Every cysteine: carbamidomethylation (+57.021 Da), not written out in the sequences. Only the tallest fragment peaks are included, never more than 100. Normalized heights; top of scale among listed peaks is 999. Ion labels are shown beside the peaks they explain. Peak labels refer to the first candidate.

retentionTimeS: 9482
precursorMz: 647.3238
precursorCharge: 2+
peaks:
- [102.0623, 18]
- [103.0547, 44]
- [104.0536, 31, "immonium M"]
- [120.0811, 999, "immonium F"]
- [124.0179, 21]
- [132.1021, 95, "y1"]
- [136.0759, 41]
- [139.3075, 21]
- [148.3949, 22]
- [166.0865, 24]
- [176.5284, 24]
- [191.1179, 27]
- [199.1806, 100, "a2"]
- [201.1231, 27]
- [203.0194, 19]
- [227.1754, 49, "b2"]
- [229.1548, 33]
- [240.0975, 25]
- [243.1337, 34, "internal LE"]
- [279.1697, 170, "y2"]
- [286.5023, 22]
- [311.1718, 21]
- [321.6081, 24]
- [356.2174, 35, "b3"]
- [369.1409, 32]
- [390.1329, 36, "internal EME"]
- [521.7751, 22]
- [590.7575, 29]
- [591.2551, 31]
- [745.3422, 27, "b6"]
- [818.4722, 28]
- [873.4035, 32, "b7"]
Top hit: LLEMEEQAAFL 99%
Modifications: none
Explained intensity: 74%
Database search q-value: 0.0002
Protein match: Amine oxidase [copper-containing] 3 (AOC3, Q16853)
Neutral mass: 1292.633 Da
Specificity: one end was not made by the enzyme

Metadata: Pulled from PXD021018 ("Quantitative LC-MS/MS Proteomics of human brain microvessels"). The sample under study is from Homo sapiens. Brain microvessel protein solubilised with sodium deoxycholate, FASP digestion with Lys-C and trypsin, C18 desalting; 180 min reversed-phase gradient on UltiMate 3000 nanoLC coupled to Q Exactive HF, positive mode data-dependent acquisition. Sample details: material: brain microvessels; extract: tryptic peptides (FASP). The digesting enzyme was trypsin. The instrument in this experiment was Q Exactive HF; ions were fragmented by HCD.